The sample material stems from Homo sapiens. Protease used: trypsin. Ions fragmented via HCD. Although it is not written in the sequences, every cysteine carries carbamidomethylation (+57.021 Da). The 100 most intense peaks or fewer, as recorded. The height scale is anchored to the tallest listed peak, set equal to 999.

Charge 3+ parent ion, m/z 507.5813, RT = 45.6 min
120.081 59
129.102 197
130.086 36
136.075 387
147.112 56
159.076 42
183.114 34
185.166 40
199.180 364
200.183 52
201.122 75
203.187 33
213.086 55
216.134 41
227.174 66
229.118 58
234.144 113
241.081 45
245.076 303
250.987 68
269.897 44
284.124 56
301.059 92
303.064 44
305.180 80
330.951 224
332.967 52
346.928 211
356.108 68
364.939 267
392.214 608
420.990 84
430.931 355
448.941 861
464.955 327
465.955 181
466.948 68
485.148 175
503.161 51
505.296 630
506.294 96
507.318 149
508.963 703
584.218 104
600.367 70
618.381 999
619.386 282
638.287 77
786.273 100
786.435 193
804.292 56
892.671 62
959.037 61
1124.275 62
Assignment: EEDEVDSVLLSASK (confidence 0.99)
Modifications: none; Precursor mass error: -2.2 ppm; Explained intensity: 39%; Protein match: Coiled-coil domain-containing protein 110 (CCDC110, Q8TBZ0); Position in protein: 9-22; Precursor neutral mass: 1519.722 Da
Matched peaks: 147.11 [y1 +K], 234.14 [y2 +S], 305.18 [y3 +A], 392.21 [y4 +S], 505.30 [y5 +L], 618.38 [y6 +L], 503.16 [b4], 804.29 [b7 +VDS], 129.10 [y1-H2O], 130.09 [y1-NH3], 216.13 [y2-H2O], 600.37 [y6-H2O], 241.08 [b2-H2O], 356.11 [b3-H2O], 485.15 [b4-H2O], 584.22 [b5-H2O], 786.27 [b7-H2O], 619.39 [y6 M+1]